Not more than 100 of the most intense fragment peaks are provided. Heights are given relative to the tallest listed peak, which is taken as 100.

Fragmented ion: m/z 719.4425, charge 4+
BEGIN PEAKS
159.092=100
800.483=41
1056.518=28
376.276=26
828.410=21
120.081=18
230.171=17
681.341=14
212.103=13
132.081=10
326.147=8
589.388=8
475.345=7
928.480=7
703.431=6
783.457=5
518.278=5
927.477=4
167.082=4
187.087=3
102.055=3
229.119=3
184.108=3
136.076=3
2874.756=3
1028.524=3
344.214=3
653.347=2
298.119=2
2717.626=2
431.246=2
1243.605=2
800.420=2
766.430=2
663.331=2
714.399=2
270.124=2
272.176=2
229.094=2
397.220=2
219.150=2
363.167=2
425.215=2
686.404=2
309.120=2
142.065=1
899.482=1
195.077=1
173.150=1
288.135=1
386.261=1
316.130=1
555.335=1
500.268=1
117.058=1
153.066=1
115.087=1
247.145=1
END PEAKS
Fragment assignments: Imm-E = 102.06; intact tag = 230.17; y1 = 376.28; parent = 2874.76
Call: [TMT6plex]-VSEMQK[TMT6plex]LDAQVK[TMT6plex]ELVLK[TMT6plex] (0.60) / none of these (0.40)

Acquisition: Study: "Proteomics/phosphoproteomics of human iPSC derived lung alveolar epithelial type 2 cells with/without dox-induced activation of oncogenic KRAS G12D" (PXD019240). Taxonomy: Homo sapiens. Conditions of this sample: strain: iPSC line with NKX2-1 GFP and SFTPC tdTomato reporters; material: iPSC-derived alveolar epithelial type 2 cells; genotype: doxycycline-inducible KRAS G12D in AAVS1; extract: whole proteome; tmt mix: doxycycline vs vehicle. The proteins had been digested by trypsin. Measurements were performed with Q Exactive HF-X as the instrument. Fragment peaks have been charge-reduced to 1+ wherever their charge could be determined.